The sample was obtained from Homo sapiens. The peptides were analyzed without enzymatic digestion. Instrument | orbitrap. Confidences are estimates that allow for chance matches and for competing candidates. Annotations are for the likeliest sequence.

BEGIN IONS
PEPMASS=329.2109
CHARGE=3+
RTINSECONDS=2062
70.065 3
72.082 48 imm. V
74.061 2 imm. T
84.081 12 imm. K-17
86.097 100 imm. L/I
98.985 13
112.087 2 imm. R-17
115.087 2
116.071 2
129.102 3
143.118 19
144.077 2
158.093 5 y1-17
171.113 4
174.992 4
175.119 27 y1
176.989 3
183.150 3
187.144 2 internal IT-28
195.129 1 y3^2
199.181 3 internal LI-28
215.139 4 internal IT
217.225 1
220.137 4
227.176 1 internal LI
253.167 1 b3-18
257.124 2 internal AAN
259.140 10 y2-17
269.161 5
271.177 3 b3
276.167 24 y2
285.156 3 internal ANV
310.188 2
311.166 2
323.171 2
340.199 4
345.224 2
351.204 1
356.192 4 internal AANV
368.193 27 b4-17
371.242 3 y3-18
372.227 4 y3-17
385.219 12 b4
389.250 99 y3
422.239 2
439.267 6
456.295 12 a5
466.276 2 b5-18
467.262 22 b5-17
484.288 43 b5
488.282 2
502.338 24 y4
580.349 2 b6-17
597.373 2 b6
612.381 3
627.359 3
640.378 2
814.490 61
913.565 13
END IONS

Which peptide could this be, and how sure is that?
1) KAANVLITR | near certain, 99%

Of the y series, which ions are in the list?
y1, y2, y3 and y4.

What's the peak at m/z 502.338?
The signal at m/z 502.338 corresponds to y4, namely the last 4 residues (LITR), charge 1+.